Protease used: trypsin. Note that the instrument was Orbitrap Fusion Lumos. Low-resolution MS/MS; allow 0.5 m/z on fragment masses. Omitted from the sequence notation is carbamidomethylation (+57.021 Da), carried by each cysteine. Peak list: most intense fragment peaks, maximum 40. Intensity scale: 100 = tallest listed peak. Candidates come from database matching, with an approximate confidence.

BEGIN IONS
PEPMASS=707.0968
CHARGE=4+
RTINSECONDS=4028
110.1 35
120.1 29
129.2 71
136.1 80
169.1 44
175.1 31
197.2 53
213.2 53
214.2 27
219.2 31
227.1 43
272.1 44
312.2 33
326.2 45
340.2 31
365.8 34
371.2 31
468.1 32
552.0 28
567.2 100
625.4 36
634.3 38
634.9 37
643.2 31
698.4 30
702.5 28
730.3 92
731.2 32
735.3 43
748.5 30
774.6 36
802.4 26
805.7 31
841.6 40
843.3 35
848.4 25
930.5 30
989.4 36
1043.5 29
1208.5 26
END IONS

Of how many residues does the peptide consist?
25 residues.

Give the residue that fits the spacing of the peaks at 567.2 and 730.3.
With a residue mass of 163.1, tyrosine (Y) matches the gap of 163.1.

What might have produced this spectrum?
HSDQVYIETAADNNPANHLYGNILR (firm, 99%)

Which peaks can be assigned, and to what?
[(175.1, "y1"), (735.3, "y6"), (848.4, "y7"), (634.3, "y11++"), (748.5, "y13++"), (805.7, "y14++"), (841.6, "y15++"), (340.2, "b3"), (468.1, "b4"), (567.2, "b5"), (730.3, "b6"), (365.8, "b6++"), (843.3, "b7"), (989.4, "b18++"), (312.2, "a3"), (702.5, "prec-H2O++++"), (110.1, "H immonium"), (136.1, "Y immonium"), (731.2, "b6 M+1")]

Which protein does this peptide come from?
Putative GCN5-related N-acetyltransferase (SPN3US_0104, G5DEJ7), residues 251 to 275.

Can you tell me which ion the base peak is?
m/z 567.2 is due to b5, that is, the first 5 residues (HSDQV), charge 1+.

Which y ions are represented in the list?
y1, y6, y7, y11, y13, y14 and y15.

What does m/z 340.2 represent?
The ion observed at m/z 340.2 is b3. It represents the first 3 residues (HSD), charge 1+.